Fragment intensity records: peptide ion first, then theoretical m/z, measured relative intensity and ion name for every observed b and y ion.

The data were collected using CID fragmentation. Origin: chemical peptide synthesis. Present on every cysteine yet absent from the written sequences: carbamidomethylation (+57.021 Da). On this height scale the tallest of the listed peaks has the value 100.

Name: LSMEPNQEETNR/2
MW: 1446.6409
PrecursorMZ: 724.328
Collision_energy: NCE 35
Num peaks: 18
289.162 1 y2
332.164 1 b3
390.210 5 y3
461.206 14 b4
494.228 30 y8 2+
519.252 7 y4
558.749 5 y9 2+
624.270 17 y10 2+
648.295 8 y5
667.786 4 y11 2+
776.353 3 y6
800.361 2 b7
890.396 3 y7
929.403 2 b8
987.449 100 y8
1058.446 2 b9
1116.492 11 y9
1247.532 2 y10

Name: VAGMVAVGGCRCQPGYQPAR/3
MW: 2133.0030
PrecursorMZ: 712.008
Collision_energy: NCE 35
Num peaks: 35
228.134 3 b3
343.209 6 y3
359.175 9 b4
394.706 12 y7 2+
458.243 14 b5
471.267 4 y4
529.280 17 b6
538.751 2 y9 2+
609.781 4 b12 2+
616.801 6 y10 2+
628.349 30 b7
634.331 4 y5
673.810 39 b13 2+
685.370 15 b8
691.352 9 y6
696.817 6 y11 2+
725.327 29 y12 2+
742.392 3 b9
750.847 2 b15 2+
753.838 100 y13 2+
788.405 36 y7
803.372 45 y14 2+
832.379 7 b16 2+
838.891 88 y15 2+
888.425 55 y16 2+
896.408 10 b17 2+
902.422 2 b10
916.464 3 y8
953.945 4 y17 2+
980.453 1 b19 2+
982.456 42 y18 2+
1017.975 6 y19 2+
1058.523 1 b11
1076.494 2 y9
1346.613 4 b13

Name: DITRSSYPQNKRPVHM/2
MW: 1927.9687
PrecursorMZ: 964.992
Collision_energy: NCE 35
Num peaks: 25
287.117 1 y2
483.238 4 y4
486.267 3 b4
573.299 1 b5
639.340 3 y5
660.331 2 b6
722.362 1 y12 2+
723.876 8 b12 2+
767.435 5 y6
800.412 3 y13 2+
821.937 4 b14 2+
823.394 8 b7
850.936 4 y14 2+
881.477 13 y7
890.466 48 b15 2+
907.478 100 y15 2+
920.447 1 b8
1048.506 3 b9
1106.589 17 y9
1162.549 5 b10
1269.652 4 y10
1290.644 6 b11
1356.684 5 y11
1443.716 9 y12
1446.745 2 b12